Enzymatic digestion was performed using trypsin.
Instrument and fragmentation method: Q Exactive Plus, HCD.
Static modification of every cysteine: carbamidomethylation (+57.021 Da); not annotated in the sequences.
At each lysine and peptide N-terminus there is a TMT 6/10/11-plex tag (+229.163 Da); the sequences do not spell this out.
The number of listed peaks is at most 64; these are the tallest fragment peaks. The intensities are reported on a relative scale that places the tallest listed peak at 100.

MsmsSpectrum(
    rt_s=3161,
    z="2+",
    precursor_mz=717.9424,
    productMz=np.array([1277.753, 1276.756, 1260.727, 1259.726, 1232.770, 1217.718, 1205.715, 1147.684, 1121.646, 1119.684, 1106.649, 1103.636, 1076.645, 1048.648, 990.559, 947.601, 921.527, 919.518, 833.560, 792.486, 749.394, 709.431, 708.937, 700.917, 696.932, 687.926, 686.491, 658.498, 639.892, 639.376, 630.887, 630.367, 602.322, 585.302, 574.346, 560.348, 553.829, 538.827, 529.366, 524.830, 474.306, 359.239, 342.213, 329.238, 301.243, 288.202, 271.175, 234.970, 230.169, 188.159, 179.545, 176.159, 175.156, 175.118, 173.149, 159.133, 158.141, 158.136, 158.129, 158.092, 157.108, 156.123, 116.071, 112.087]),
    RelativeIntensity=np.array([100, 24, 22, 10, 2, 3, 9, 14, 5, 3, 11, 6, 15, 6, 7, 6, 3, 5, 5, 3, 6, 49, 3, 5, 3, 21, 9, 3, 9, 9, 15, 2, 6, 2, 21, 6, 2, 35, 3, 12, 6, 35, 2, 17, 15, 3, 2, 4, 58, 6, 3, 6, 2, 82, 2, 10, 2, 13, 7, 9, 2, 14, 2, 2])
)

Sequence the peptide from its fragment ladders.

The uncharged mass of the precursor at m/z 717.9424 (2+) is 1433.870 Da.

y series, read from the C-terminus, starting from water plus a proton (19.018):
y1 175.118: +156.100 = R
y2 288.202: +113.084 = L/I
y3 359.239: +71.037 = A
y5 602.322: +243.083 = possibly D + Q, or E + N, or G + W
y6 749.394: +147.072 = F
y7 1106.649: +357.255 = K(+229.16)
From: last y ion; to: whole peptide (MH+); difference: 328.23 = V with the terminal +229.16

Start at 1.007 (a proton) and follow the b series from the N-terminus:
b1 329.238: +328.231 = V with the terminal +229.16
b2 686.491: +357.253 = K(+229.16)
b3 833.560: +147.069 = F
b4 947.601: +114.041 = N
b5 1076.645: +129.044 = E
b6 1147.684: +71.039 = A
MH+ minus water minus the last b ion: 269.18 = possibly L/I + R

The matched peptide is VKFNEALR, calculated mass 1433.876 Da. Caveat: nothing in these steps tells L from I.

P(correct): 0.99
Fragment assignments: 112.087 (R-NH3 immonium); 157.108 (y(1)-H2O); 158.092 (y(1)-NH3); 175.118 (y(1)); 230.169 (whole tag); 271.175 (y(2)-NH3); 288.202 (y(2)); 301.243 (a(1)); 329.238 (b(1)); 342.213 (y(3)-NH3); 359.239 (y(3)); 474.306 (b(4)++); 538.827 (b(5)++); 553.829 (y(7)++); 574.346 (b(6)++); 585.302 (y(5)-NH3); 602.322 (y(5)); 630.887 (b(7)++); 658.498 (a(2)); 686.491 (b(2)); 708.937 (precursor-H2O++); 709.431 (precursor-NH3++); 749.394 (y(6)); 833.560 (b(3)); 947.601 (b(4)); 1048.648 (a(5)); 1076.645 (b(5)); 1106.649 (y(7)); 1119.684 (a(6)); 1147.684 (b(6))